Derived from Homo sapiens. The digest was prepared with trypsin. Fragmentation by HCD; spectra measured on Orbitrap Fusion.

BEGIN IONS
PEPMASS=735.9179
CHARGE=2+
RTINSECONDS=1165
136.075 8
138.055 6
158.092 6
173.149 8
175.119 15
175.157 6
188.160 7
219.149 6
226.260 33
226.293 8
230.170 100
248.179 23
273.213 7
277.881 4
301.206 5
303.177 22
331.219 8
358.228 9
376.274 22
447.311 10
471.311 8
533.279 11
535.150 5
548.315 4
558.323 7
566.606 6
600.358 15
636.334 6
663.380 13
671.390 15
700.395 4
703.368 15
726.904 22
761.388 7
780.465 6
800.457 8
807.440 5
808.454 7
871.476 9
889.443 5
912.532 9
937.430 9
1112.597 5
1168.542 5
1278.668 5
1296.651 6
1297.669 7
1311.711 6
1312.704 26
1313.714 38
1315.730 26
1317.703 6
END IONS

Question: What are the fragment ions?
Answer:
376.27 y1
447.31 y2
663.38 y4
871.48 y6
301.21 b1
358.23 b2
471.31 b3
600.36 b4
671.39 b5
808.45 b6
273.21 a1
726.90 parent-18(2+)
230.17 cleaved tag

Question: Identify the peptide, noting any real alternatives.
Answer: (tmt)-AGIEAHSEAK(tmt) (confidence 0.99)